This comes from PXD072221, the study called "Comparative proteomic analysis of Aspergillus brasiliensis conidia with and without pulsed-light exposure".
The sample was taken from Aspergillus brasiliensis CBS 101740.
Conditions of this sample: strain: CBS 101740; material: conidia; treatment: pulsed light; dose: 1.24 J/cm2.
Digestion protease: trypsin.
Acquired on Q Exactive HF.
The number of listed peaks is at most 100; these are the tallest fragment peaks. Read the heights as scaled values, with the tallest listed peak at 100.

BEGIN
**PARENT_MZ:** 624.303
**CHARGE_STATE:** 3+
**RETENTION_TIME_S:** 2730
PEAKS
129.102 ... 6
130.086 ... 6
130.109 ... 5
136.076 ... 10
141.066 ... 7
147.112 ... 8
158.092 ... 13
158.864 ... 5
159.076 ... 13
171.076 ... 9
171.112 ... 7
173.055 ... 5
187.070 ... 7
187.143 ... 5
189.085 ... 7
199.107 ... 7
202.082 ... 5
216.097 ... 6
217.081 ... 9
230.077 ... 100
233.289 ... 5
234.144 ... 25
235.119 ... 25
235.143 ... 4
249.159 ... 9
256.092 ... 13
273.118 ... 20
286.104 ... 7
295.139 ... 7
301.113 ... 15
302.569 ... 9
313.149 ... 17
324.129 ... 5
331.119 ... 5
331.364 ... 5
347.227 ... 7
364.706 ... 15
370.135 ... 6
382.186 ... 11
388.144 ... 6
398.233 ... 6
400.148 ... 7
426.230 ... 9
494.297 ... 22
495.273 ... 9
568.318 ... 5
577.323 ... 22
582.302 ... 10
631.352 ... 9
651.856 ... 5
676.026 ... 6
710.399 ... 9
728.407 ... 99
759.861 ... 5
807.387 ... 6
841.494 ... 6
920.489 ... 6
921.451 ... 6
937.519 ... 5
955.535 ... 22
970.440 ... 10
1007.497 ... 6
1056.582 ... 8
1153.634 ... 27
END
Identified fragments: 147.112 is y1 +K, 234.144 is y2 +S, 347.227 is y3 +L, 494.297 is y4 +F, 631.352 is y5 +H, 728.407 is y6 +P, 364.706 is y6^2, 841.494 is y7 +I, 955.535 is y8 +N, 1056.582 is y9 +T, 1153.634 is y10 +P, 577.323 is y10^2, 230.077 is b3 +GGD, 301.113 is b4 +A, 388.144 is b5 +S, 129.102 is y1-18, 130.086 is y1-17, 710.399 is y6-18, 937.519 is y8-18, 568.318 is y10-18^2, 370.135 is b5-18, 202.082 is a3, 273.118 is a4, 141.066 is int(AS-18), 159.076 is int(AS), 171.076 is int(ST-18), 171.112 is int(PT-28), 173.055 is int(GD), 187.070 is int(DA), 189.085 is int(ST), 199.107 is int(PT), 216.097 is int(TN), 217.081 is int(TD), 235.119 is int(PH), 295.139 is int(NPT-18), 313.149 is int(NPT), 382.186 is int(PHF), 495.273 is int(IPHF), 582.302 is int(PHFLS)
Proposed peptide: GGDASTDNPTNIPHFLSK, probability 99%
Matched intensity: 78%
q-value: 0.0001
Source protein: NmrA-like domain-containing protein (ASPBRDRAFT_36380, A0A1L9UZN0)
Measured neutral mass: 1869.887 Da
Residues the ladder does not order: G1-D3, T6-N8